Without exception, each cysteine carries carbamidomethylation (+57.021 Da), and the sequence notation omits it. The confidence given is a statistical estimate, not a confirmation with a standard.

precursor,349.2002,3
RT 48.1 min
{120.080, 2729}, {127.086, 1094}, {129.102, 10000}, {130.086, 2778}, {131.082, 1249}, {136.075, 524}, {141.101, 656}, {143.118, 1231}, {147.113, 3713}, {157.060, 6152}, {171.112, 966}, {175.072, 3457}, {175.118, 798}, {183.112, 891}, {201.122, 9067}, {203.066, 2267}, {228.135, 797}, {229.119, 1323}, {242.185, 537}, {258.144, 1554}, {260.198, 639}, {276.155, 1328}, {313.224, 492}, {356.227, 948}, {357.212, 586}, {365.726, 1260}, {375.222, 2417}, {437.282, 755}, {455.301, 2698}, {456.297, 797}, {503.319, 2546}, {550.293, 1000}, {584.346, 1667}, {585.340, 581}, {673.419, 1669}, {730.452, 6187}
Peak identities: y1+ = 147.113, y2+ = 276.155, y3+ = 375.222, y4+ = 503.319, y6+ = 673.419, y7+ = 730.452, y7++ = 365.726, b2+ = 203.066, y1-H2O+ = 129.102, y1-NH3+ = 130.086, y2-H2O+ = 258.144, y3-H2O+ = 357.212, a2+ = 175.072, int LGG = 228.135, int GGIK = 356.227
Assignment: SDLGGIKVEK (0.99)
Mods: none; Elemental formula: C45H80N12O16; Monoisotopic mass: 1044.5815 Da; Share of listed intensity explained: 54%; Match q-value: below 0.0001; Neutral mass: 1044.579 Da

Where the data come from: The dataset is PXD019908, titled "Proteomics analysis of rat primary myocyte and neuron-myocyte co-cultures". The specimen is from Rattus norvegicus. The proteins underwent trypsin digestion. MS instrument: Q Exactive.